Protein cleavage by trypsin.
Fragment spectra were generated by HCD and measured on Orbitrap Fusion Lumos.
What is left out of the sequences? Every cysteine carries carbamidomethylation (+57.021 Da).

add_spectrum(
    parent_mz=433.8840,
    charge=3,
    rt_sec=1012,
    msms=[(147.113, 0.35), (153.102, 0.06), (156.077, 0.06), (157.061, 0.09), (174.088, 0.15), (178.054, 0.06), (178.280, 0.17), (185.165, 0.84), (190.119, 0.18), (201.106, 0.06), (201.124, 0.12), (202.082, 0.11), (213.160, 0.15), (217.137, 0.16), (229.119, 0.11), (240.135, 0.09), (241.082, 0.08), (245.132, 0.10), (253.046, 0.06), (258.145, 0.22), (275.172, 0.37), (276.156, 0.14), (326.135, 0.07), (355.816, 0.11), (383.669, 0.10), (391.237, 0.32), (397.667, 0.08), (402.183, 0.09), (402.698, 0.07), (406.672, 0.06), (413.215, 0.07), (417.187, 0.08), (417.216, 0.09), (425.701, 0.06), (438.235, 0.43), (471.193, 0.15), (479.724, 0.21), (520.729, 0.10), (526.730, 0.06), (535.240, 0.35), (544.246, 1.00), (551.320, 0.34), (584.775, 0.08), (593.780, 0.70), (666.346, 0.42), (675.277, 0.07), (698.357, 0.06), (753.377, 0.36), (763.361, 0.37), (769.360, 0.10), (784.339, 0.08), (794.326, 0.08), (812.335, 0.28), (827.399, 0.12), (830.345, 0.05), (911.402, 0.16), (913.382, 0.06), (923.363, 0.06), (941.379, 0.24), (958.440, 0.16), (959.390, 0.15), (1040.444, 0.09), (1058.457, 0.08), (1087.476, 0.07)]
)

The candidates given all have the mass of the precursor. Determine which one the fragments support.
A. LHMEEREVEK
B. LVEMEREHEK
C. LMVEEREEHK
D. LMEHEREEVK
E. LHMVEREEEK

B

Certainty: near certain
Identified fragments:
y1	147.113
y2	276.156
y3	413.215
y5	698.357
y6	827.399
y7	958.440
y7^2+	479.724
y8	1087.476
y8^2+	544.246
y9^2+	593.780
b2	213.160
y2-H2O	258.145
y8-H2O^2+	535.240
y9-H2O^2+	584.775
a2	185.165
Probably co-isolated: NSDLYGAK/2 at m/z 434.21, with b2 202.082, y3 275.172, y4 438.235, y5 551.320, y6 666.346, y7 753.377